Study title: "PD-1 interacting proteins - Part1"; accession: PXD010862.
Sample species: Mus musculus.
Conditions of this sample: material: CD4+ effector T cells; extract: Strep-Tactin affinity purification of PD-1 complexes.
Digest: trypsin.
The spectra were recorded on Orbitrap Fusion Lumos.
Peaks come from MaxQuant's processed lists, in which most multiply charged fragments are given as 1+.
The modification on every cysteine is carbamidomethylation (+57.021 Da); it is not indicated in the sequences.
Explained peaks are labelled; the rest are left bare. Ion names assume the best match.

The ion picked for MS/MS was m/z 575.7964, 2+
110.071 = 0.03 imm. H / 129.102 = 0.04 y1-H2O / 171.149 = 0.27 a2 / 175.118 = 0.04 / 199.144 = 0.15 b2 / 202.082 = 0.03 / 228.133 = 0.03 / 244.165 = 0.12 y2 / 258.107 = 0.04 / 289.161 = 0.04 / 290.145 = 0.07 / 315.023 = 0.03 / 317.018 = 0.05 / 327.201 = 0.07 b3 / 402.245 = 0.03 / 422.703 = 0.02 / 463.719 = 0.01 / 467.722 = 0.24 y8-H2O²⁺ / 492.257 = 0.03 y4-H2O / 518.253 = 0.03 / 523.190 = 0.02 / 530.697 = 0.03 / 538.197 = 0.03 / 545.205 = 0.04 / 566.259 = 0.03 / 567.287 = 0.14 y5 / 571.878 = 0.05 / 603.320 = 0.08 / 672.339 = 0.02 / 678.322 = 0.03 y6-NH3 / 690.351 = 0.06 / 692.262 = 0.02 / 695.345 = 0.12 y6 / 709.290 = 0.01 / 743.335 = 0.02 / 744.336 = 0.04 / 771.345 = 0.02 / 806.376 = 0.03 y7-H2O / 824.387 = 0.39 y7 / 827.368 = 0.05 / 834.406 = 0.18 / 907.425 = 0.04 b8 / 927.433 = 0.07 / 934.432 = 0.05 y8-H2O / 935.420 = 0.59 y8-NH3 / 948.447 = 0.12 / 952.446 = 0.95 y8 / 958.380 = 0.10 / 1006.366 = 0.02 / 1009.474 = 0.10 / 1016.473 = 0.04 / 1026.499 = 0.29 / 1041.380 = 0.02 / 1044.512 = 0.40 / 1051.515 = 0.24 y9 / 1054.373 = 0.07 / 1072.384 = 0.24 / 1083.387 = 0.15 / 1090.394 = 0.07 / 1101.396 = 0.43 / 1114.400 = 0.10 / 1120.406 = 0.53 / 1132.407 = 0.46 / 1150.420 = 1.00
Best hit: VVQEQGT[Formyl]HPK, probability 85%
Modifications: formylation on T7 | Precursor mass error: +0.4 ppm | Matched intensity: 40% | Cleavages seen: 6 of 9 | Protein match: Myosin-9 (Myh9, Q8VDD5) | Residues: 546-555 | Protein's organism: Mus musculus | Neutral mass: 1149.578 Da | Order not fixed by the main ion series: G6-H8, P9-K10